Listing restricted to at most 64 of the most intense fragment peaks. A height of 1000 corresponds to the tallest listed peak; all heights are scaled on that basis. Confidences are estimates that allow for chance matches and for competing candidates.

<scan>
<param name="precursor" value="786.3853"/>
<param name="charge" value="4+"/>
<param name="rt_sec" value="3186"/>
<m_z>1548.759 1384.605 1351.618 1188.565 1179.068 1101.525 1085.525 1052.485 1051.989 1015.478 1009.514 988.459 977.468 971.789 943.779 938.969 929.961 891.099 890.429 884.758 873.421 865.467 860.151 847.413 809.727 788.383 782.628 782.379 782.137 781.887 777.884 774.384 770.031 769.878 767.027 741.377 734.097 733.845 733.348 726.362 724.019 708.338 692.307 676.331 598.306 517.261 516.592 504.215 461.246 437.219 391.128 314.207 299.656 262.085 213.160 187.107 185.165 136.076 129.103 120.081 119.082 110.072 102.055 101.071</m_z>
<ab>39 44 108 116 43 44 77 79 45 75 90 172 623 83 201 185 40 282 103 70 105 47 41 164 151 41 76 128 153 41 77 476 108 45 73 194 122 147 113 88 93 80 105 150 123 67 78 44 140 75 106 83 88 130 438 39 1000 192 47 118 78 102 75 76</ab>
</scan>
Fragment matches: 101.071 imm. Q, 102.055 imm. E, 110.072 imm. H, 120.081 imm. F, 136.076 imm. Y, 185.165 a2, 213.160 b2, 262.085 internal-TC(cam), 314.207 b3, 391.128 internal-TC(cam)E, 724.019 y19+++, 733.348 b12-NH3++, 733.845 b12-NH3++ isotope, 781.887 prec-H2O++++, 782.137 prec-NH3++++, 782.379 y14++, 809.727 y21+++, 847.413 y22+++, 890.429 y23+++, 943.779 y24+++, 977.468 y25+++, 1085.525 y19++, 1101.525 y10
Candidate peptides:
* VITC(cam)EIAWHN(deam)KEPVYSLDFQHGTAGRI, 50%
* VITC(cam)EIAWHNKEPVYSLDFQ(deam)HGTAGRI, 30%
* VITC(cam)EIAWHNKEPVYSLDFQHGTAGRI picked at isotope +1, 5%
Protein's organism: Homo sapiens

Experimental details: The sample was obtained from Homo sapiens. Sample details: strain: Jurkat; extract: K-GG peptide immunoprecipitation; method: SILAC triple labelling (light/medium/heavy), basic reversed-phase fractionation; fraction: basic reversed-phase fraction 3. Peptides were fragmented with HCD.